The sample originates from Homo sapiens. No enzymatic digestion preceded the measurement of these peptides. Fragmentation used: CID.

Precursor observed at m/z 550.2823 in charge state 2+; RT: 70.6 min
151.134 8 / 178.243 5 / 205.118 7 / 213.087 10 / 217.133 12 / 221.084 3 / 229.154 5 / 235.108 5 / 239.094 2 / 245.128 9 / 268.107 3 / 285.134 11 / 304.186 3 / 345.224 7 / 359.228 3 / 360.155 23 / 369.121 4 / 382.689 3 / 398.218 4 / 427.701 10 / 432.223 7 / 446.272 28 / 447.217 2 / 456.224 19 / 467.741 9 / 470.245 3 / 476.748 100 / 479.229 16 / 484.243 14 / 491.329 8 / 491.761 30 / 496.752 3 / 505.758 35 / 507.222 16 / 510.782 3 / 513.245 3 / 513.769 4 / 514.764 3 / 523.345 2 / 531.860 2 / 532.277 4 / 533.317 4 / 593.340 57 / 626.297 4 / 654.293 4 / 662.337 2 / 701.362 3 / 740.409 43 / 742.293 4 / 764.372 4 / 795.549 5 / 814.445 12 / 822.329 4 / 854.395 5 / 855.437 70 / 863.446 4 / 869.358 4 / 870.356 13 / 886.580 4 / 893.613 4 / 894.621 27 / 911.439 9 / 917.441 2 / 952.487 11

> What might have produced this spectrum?
FPDFFTRVA (99%)

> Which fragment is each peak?
internal-PD (213.087), a2 (217.133), b2 (245.128), y3 (345.224), b3 (360.155), y4 (446.272), b7-H2O++ (447.217), b7++ (456.224), y8-H2O++ (467.741), y8++ (476.748), a4 (479.229), b8-H2O++ (496.752), b8++ (505.758), b4 (507.222), y5 (593.340), a5 (626.297), b5 (654.293), y6 (740.409), internal-PDFFTR (764.372), y7 (855.437), b7 (911.439), y8 (952.487)
Probable co-eluting peptide: FHIDFGHIL (2+), giving b2 (285.134), b3 (398.218), b4 (513.245), y6 (701.362), y7 (814.445), b7 (854.395)